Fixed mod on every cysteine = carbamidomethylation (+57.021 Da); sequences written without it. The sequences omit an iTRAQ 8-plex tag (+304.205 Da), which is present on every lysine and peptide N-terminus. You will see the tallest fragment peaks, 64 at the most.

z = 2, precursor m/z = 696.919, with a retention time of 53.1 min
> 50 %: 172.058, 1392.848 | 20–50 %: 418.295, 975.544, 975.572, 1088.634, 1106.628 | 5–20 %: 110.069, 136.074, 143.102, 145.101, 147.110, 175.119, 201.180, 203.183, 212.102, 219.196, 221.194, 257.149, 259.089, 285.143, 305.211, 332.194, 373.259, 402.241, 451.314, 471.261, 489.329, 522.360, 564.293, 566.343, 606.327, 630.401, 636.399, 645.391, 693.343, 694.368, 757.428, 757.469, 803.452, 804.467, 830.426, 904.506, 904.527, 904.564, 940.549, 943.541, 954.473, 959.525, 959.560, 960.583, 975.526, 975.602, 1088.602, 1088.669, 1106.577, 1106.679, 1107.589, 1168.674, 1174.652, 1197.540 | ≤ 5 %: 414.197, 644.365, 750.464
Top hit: IAFILEQVR (confidence 90%)
Elemental formula: C58[13C]7H109N16[15N]O16
Theoretical neutral mass: 1391.8443 Da
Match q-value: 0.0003
Identified fragments: 175.12 = y1 +R, 402.24 = y3 +QV, 644.37 = y5 +LE, 757.47 = y6 +I, 904.53 = y7 +F, 975.57 = y8 +A, 418.30 = b1 +I, 489.33 = b2 +A, 636.40 = b3 +F, 1392.85 = p, 305.21 = tag ion

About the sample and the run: Derived from Arachis hypogaea. Experimental condition: run type: fraction series; material: shell; extract: high-pH reversed-phase peptide fraction; itraq channels: mixed treatment conditions. Digested with trypsin. MS used: TripleTOF 5600.